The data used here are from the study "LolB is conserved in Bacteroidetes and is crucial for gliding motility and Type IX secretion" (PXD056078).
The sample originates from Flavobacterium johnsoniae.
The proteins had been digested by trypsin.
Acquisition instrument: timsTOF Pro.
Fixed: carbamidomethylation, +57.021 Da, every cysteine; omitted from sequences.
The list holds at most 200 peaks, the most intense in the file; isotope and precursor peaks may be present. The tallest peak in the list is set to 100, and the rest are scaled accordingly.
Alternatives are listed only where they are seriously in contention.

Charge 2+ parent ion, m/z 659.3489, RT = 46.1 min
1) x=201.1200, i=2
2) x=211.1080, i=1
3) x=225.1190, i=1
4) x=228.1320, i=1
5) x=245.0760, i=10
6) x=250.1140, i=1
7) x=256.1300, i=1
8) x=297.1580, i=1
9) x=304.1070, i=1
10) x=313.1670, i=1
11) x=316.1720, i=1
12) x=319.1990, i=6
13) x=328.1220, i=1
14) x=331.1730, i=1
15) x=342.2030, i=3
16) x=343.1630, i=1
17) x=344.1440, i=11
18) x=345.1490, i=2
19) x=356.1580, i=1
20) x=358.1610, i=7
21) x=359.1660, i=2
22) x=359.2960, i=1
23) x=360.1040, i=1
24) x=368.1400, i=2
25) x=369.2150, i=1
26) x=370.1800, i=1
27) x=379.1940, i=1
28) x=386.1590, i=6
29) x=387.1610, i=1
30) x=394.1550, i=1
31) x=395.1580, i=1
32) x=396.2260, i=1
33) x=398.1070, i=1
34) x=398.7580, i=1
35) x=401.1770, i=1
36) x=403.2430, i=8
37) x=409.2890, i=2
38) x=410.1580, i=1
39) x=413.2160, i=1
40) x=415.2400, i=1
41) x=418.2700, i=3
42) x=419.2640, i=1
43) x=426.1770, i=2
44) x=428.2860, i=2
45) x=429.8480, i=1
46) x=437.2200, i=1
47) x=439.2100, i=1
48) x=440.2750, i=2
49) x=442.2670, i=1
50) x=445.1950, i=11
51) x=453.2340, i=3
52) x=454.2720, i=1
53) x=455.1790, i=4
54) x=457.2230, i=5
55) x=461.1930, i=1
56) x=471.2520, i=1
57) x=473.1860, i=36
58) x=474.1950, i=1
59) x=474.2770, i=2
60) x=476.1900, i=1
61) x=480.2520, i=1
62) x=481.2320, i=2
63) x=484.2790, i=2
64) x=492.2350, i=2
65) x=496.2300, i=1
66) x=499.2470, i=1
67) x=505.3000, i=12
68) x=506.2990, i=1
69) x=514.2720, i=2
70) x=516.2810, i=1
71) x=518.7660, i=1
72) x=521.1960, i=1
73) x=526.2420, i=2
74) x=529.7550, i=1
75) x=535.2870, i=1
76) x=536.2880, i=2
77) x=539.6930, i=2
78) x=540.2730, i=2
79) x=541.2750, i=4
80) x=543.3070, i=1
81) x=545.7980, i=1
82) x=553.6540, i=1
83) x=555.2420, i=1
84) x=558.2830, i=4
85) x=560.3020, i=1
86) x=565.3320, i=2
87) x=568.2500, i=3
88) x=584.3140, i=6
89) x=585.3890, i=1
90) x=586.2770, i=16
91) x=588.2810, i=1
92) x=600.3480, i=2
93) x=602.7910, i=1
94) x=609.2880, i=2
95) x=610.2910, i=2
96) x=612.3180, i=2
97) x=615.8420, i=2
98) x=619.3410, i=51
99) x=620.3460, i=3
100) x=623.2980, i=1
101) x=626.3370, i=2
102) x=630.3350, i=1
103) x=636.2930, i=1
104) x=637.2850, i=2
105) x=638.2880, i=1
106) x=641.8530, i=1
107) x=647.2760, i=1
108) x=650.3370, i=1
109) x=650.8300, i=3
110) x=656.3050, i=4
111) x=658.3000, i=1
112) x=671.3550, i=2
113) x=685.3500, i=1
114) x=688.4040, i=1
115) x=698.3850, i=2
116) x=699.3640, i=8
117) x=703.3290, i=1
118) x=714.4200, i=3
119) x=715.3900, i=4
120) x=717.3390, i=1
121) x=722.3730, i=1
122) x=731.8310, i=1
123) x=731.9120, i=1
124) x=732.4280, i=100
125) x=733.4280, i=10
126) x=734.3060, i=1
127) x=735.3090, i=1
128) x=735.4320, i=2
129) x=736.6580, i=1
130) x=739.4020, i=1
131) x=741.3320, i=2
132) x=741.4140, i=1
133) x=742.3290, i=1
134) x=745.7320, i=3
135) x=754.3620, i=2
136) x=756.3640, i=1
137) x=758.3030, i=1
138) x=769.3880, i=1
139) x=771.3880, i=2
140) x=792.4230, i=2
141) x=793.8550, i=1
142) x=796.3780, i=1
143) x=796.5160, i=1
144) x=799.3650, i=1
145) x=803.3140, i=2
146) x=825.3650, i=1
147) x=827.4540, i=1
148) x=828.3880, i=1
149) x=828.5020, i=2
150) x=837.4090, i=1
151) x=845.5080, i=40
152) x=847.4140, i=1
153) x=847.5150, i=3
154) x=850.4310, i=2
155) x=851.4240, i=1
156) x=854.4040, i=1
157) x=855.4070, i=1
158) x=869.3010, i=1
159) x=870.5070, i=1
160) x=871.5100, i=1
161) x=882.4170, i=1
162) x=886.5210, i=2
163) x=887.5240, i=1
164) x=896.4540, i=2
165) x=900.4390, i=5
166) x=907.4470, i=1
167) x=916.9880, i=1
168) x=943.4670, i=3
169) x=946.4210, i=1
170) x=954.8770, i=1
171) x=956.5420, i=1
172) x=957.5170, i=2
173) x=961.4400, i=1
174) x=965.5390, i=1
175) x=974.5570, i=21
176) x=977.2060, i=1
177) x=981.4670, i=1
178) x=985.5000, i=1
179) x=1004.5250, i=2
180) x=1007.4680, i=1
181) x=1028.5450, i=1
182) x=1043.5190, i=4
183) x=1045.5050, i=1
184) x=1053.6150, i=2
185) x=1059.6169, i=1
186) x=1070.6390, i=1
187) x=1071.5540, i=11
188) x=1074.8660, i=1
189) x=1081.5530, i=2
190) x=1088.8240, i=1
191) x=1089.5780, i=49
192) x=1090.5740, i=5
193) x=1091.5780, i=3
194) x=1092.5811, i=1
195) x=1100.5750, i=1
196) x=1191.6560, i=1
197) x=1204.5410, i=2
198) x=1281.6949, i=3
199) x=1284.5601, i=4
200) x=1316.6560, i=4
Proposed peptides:
  DIDEILNSVTAK (prob. 99%)
Mods: none
Error: +0.7 ppm
Explained intensity: 66%
Precursor neutral mass: 1316.683 Da
Stretches of unproven order: D1-I2, T10-K12
Annotation:
mz,ion
201.1200,a2
211.1080,b2-H2O
245.0760,internal DE
319.1990,y3
344.1440,b3
345.1490,b3+i
358.1610,internal IDE
359.1660,internal IDE+i
418.2700,y4
445.1950,a4
455.1790,b4-H2O
473.1860,b4
505.3000,y5
506.2990,y5+i
536.2880,y10-H2O(2+)
558.2830,a5
568.2500,b5-H2O
586.2770,b5
619.3410,y6
620.3460,y6+i
650.3370,precursor-H2O(2+)
650.8300,precursor-NH3(2+)
699.3640,b6
714.4200,y7-H2O
715.3900,y7-NH3
732.4280,y7
733.4280,y7+i
796.3780,b7-NH3
828.5020,y8-NH3
845.5080,y8
882.4170,b8-H2O
900.4390,b8
956.5420,y9-H2O
957.5170,y9-NH3
974.5570,y9
1071.5540,y10-H2O
1089.5780,y10
1090.5740,y10+i
1091.5780,y10+2i
1092.5811,y10+3i